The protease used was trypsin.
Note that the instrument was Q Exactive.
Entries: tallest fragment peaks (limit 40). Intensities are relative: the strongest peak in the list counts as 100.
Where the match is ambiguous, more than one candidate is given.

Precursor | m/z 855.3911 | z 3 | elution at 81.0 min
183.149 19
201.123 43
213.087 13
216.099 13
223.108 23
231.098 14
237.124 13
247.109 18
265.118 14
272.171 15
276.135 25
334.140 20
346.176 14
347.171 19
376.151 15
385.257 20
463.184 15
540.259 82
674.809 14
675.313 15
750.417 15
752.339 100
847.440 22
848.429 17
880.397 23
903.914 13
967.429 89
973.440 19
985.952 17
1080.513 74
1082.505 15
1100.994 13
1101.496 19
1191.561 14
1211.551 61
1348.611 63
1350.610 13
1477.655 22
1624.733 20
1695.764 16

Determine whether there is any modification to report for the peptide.
The answer is no.

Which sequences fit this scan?
ISYTEFQAFEHMLSQPDAMYR
Probability correct: 99%

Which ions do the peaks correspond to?
201.123 is b2+, 213.087 is internal PD, 216.099 is internal SQ, 231.098 is internal TE, 237.124 is internal YT-CO, 247.109 is internal YT-H2O, 265.118 is internal YT, 276.135 is internal FQ, 346.176 is b3-H2O+, 347.171 is internal FQA, 540.259 is y4+, 674.809 is y11++, 675.313 is y11++ iso1, 752.339 is y6+, 880.397 is y7+, 967.429 is y8+, 985.952 is y16++, 1080.513 is y9+, 1100.994 is y18++, 1101.496 is y18++ iso1, 1211.551 is y10+, 1348.611 is y11+, 1477.655 is y12+, 1624.733 is y13+, 1695.764 is y14+

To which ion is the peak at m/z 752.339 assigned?
Ion: y6+. m/z: 752.339. Corresponds to the last 6 residues (PDAMYR), charge 1+.

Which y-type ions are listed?
y4, y6, y7, y8, y9, y10, y11, y12, y13, y14, y16 and y18.